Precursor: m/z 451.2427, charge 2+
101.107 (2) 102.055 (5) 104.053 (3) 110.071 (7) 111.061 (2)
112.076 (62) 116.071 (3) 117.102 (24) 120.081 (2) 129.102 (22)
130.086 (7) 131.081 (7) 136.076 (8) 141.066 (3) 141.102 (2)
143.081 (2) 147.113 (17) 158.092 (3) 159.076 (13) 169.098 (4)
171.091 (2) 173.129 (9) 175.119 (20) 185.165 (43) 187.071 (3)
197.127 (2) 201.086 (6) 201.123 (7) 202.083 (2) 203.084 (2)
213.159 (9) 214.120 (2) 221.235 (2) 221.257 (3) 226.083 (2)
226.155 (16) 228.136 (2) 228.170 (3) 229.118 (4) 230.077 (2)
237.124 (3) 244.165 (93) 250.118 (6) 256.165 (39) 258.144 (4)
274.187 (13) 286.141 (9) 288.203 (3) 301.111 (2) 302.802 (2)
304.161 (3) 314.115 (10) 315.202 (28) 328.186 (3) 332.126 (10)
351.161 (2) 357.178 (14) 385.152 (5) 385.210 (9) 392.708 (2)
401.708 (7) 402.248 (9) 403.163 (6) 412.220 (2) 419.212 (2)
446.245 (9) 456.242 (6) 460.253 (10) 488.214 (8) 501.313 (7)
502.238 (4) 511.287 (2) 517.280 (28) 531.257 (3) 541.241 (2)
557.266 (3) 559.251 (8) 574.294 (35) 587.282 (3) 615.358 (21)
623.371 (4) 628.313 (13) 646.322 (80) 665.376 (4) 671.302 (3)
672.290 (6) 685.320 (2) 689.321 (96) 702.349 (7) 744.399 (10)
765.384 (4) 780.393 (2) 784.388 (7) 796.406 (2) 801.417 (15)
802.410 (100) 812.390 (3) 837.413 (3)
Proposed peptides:
#1 VK(fo)EAMAPK (strong)
PTMs: formylation on K2; Share of listed intensity explained: 50%; Cleavages seen: 7 of 7; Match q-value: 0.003; From protein: Beta-casein (CSN2, P02666); Taxon: Bos taurus; Observed mass: 900.471 Da
What each peak is:
101.11	Imm-K
102.06	Imm-E
104.05	Imm-M
129.10	y1-H2O
130.09	y1-NH3
141.10	internal AP-CO
147.11	y1
169.10	internal AP
201.09	internal EA
203.08	internal AM
226.16	y2-H2O
228.17	a2
244.17	y2
256.17	b2
258.14	internal K(fo)E-CO
286.14	internal K(fo)E
314.12	internal EAM-H2O
315.20	y3
332.13	internal EAM
357.18	internal K(fo)EA
385.21	b3
392.71	y7-H2O(2+)
401.71	y7(2+)
403.16	internal EAMA
446.25	y4
456.24	b4
488.21	internal K(fo)EAM
517.28	y5
587.28	b5
628.31	y6-H2O
646.32	y6
802.41	y7

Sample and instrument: This one is from Mus musculus. Sample conditions: material: testis; genotype: wild type; treatment: anti-DNALI1 immunoprecipitation; extract: anti-DNALI1 immunoprecipitate; method: Orbitrap Fusion HCD DDA. The protease here was trypsin. Processing: isotope clusters collapsed and converted to charge 1; other peaks left as measured.